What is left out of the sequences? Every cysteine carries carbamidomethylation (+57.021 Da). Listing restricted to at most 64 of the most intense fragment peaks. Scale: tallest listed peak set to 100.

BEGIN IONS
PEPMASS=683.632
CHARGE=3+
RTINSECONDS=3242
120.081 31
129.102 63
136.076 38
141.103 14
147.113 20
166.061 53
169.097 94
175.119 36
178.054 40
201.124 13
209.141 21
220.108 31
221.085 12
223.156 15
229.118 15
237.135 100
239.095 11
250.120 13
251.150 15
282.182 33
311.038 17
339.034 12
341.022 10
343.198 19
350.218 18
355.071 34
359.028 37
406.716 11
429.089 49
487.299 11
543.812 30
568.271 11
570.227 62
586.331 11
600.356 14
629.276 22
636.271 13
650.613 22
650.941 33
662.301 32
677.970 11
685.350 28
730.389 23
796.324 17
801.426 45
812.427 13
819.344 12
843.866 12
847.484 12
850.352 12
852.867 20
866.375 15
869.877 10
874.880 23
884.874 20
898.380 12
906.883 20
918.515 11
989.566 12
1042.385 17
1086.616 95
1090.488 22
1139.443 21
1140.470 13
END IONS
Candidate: no reliable match
Observed mass: 2047.874 Da

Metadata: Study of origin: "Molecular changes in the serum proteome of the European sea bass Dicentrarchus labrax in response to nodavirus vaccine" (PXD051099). Sample from Dicentrarchus labrax. The digesting enzyme was trypsin. Tandem mass spectra were obtained on Orbitrap Exploris 480.